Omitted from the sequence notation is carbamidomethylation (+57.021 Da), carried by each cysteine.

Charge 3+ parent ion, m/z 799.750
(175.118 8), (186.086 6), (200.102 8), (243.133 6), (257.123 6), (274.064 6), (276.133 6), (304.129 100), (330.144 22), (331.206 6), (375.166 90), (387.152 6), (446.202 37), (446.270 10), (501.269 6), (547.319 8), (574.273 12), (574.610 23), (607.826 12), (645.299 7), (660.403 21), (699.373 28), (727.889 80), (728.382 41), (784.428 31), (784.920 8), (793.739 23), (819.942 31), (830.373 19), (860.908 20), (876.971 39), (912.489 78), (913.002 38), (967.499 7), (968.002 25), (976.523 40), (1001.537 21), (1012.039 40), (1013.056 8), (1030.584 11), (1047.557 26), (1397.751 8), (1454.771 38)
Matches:
#1 (fo)-QFAAQANAIGPWIQGKVEEVGR [0.90]
Mods: formylation on the N-terminus | Molecular formula: C107H165N31O32 | Calculated mass: 2396.2237 Da | Backbone bonds with an ion: 12 of 21 | Protein match: Alpha-actinin-3 (Actn3, O88990) | Protein positions: 647-668 | Measured neutral mass: 2396.228 Da | Residues the ladder does not order: Q1-F2, P11-I13, Q14-E19, V20-G21
What each peak is:
y1	175.118
AN internal	186.086
AQ internal	200.102
ANA internal	257.123
a2	276.133
b2	304.129
y3	331.206
b3	375.166
b4	446.202
y9^2	501.269
b6	645.299
y12^2	699.373
y13^2	727.889
y14^2	784.428
p-18^3	793.739
y15^2	819.942
b8	830.373
y16^2	876.971
y17^2	912.489
y18-17^2	968.002
y18^2	976.523
y9	1001.537
y19^2	1012.039
y20^2	1047.557
y12	1397.751
y13	1454.771

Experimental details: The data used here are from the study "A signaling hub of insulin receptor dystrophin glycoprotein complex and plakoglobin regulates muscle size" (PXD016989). The sample was obtained from Mus musculus. Recorded for this sample: extract: anion exchange (Resource Q) protein complex fraction, SDS-PAGE lane in-gel digest. The protease used was trypsin. Note that the data were acquired on Q Exactive with HCD fragmentation.